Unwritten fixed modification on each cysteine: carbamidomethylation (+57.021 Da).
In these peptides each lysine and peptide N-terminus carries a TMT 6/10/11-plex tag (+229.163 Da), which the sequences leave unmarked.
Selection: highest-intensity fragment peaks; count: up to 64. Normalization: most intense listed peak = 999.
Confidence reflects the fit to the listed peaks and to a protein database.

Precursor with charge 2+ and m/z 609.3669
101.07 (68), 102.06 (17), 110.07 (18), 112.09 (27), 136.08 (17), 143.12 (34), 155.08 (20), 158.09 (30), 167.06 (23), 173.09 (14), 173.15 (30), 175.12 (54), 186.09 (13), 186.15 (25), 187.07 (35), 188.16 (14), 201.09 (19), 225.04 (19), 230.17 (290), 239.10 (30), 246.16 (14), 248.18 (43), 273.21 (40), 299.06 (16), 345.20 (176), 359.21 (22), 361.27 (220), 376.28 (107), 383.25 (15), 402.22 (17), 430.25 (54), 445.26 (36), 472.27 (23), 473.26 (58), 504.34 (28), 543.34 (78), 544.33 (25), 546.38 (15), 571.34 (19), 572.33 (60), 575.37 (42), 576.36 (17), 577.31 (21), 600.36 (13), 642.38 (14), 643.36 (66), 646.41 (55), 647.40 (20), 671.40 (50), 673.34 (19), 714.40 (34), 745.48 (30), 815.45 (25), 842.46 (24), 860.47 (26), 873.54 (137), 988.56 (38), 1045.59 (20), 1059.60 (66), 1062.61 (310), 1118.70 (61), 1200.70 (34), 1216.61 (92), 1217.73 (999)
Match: N(deam)GAVAAQK, probability 99%
Chemical formula: C47[13C]8H94N12[15N]2O16; Error: +0.9 ppm; Intensity explained: 56%; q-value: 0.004; Protein's organism: Cupriavidus necator; Neutral mass: 1216.719 Da; Residues whose order the peaks leave open: none
What each peak is: 101.07 -> imm(Q), 230.17 -> intact tag, 345.20 -> b1, 376.28 -> y1, 402.22 -> b2, 445.26 -> a3, 473.26 -> b3, 504.34 -> y2, 544.33 -> a4, 572.33 -> b4, 575.37 -> y3, 600.36 -> p-H2O++, 643.36 -> b5, 646.41 -> y4, 714.40 -> b6, 745.48 -> y5, 842.46 -> b7, 873.54 -> y7, 1217.73 -> p

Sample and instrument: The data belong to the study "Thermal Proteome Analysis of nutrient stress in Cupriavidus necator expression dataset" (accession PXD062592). Organism: Cupriavidus necator H16. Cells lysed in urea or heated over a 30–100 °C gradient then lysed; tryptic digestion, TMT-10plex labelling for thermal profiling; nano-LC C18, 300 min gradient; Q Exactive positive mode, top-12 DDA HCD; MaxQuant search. Conditions of this sample: strain: H16; material: cells. Enzyme: trypsin. MS used: Q Exactive. These are deconvoluted peaks, so an ion of higher charge, the precursor included, can appear at its 1+ m/z.